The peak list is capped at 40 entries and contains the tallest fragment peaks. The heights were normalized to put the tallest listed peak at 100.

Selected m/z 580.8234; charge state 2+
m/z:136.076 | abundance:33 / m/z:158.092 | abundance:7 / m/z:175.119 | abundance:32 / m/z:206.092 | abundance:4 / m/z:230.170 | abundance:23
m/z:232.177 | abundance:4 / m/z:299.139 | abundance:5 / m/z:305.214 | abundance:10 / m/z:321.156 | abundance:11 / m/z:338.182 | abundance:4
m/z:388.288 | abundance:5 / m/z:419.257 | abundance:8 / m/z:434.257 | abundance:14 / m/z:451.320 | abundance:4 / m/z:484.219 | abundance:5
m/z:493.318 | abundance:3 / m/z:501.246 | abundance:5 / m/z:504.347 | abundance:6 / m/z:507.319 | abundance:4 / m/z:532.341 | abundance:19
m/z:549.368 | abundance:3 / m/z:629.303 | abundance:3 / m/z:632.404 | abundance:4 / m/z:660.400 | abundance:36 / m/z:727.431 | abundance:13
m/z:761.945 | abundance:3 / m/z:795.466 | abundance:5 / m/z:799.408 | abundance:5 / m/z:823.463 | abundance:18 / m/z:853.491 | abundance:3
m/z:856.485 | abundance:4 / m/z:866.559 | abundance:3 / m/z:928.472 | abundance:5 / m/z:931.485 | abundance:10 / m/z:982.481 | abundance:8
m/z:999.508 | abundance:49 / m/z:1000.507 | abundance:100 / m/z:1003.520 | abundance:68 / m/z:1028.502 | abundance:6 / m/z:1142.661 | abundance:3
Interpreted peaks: 175.12 y1 +R | 338.18 y2 +Y | 501.25 y3 +Y | 629.30 y4 +Q | 799.41 y6 +GL | 419.26 b2 +(+304.21)-GG | 532.34 b3 +L | 660.40 b4 +Q | 823.46 b5 +Y | 158.09 y1-NH3 | 321.16 y2-NH3 | 484.22 y3-NH3 | 504.35 a3 | 632.40 a4 | 795.47 a5 | 136.08 immonium Y | 305.21 intact tag
Suggested sequence: (+304.21)-GGLQYYR
Confidence in the match: firm
Modifications: a TMTpro tag on the N-terminus; Precursor mass error: +1.0 ppm; Intensity explained: 38%; Bonds covered: 6 of 6; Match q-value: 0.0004; Protein match: Prostaglandin E synthase (Ptges, Q9JM51); Residues: 55-61; Order not shown by the fragments: none

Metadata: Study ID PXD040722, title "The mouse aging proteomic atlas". The material is from Mus musculus. Recorded for this sample: strain: C57BL/6J; genotype: wild type; mixed in run: ages 6, 15, 24 and 30 months. The digest was prepared with trypsin. Run on Orbitrap Fusion Lumos.